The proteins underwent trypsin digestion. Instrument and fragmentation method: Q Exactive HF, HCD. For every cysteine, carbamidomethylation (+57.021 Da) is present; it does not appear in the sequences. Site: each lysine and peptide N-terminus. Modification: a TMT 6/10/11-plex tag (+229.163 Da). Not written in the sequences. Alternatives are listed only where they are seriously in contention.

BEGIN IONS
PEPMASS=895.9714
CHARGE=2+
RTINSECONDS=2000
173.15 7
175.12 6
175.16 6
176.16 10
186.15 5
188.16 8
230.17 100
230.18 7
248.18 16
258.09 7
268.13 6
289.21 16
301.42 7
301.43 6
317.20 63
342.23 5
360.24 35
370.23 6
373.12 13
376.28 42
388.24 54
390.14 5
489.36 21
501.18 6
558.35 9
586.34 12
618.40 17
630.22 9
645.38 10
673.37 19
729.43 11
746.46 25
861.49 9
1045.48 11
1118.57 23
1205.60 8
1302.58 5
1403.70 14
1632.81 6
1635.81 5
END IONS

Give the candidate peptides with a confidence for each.
SAPTSPCDQELK [confident, 99%]

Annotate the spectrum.
230.17 whole tag, 258.09 internal PC, 289.21 a1, 317.20 b1, 360.24 a2, 370.23 b2-H2O, 373.12 internal PCD, 376.28 y1, 388.24 b2, 489.36 y2, 501.18 internal PCDQ, 558.35 a4, 586.34 b4, 618.40 y3, 630.22 internal PCDQE, 645.38 a5, 673.37 b5, 729.43 y4-NH3, 746.46 y4, 861.49 y5, 1045.48 b8, 1118.57 y7, 1205.60 y8, 1302.58 b10, 1403.70 y10

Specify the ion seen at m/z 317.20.
Assignment for m/z 317.20: b1, i.e. the first residue (S), charge 1+.

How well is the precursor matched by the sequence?
The error is -0.2 ppm relative to the theoretical m/z of 895.9716.

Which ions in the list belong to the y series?
y1, y2, y3, y4, y5, y7, y8 and y10.